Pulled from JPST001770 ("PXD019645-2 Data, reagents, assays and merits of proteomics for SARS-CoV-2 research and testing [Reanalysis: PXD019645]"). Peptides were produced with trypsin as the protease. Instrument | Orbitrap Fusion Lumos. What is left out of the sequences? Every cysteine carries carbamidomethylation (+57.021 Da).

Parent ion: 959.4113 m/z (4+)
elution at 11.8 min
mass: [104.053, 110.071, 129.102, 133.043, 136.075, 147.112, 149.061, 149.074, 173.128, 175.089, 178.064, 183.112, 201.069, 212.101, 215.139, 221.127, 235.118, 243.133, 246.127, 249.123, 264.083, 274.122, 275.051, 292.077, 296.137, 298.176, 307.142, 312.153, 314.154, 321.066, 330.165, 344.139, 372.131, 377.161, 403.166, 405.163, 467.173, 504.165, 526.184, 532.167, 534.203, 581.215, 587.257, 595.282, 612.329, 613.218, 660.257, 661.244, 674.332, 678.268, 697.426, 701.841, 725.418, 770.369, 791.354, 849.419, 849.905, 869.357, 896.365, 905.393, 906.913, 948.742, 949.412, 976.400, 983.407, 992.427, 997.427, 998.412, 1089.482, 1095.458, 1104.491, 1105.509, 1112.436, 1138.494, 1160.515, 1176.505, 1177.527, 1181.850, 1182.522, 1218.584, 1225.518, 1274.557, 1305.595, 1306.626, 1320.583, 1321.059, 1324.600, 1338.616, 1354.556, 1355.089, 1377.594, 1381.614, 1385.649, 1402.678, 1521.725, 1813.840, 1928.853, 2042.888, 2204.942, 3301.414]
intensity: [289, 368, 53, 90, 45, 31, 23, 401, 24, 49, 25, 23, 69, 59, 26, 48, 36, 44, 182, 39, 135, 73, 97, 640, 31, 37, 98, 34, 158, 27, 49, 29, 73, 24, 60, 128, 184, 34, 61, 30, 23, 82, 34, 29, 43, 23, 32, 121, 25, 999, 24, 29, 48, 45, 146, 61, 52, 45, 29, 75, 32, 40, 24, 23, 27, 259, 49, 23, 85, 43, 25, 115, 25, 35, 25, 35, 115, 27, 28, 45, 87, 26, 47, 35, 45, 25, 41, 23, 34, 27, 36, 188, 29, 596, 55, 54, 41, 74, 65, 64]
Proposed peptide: MCLESLQEHCNNLYDDDGTHPSLISNLPNCCK [near certain, 99%]
Modified residues: only the fixed ones | Molecular formula: C156H244N46O57S5 | Error: -1.3 ppm | Explained intensity: 67% | Cleavages seen: 18 of 31 | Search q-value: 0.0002 | Precursor neutral mass: 3833.616 Da
Marked peaks: {"104.053": "imm M", "110.071": "imm H", "129.102": "y1-H2O", "133.043": "imm C(cam)", "136.075": "imm Y", "147.112": "y1", "212.101": "int PN", "215.139": "int LE-CO", "235.118": "int HP", "243.133": "int LE", "246.127": "int CL-CO", "264.083": "a2", "274.122": "int CL", "292.077": "b2", "296.137": "int GTH", "298.176": "int PSL", "307.142": "y2", "312.153": "int LES-H2O", "321.066": "int CC", "330.165": "int LES", "372.131": "int PNC", "377.161": "a3", "403.166": "int CLE", "405.163": "b3", "467.173": "y3", "526.184": "int HCNN", "534.203": "b4", "581.215": "y4", "612.329": "int PSLISN", "661.244": "y5-NH3", "678.268": "y5", "701.841": "y12++", "770.369": "y13++", "791.354": "y6", "905.393": "y7", "906.913": "y16++", "948.742": "y24+++", "992.427": "y8", "1105.509": "y9", "1181.850": "y30+++", "1218.584": "y10", "1385.649": "y12-NH3", "1402.678": "y12", "1521.725": "y13-H2O", "2042.888": "y18", "3301.414": "y28"}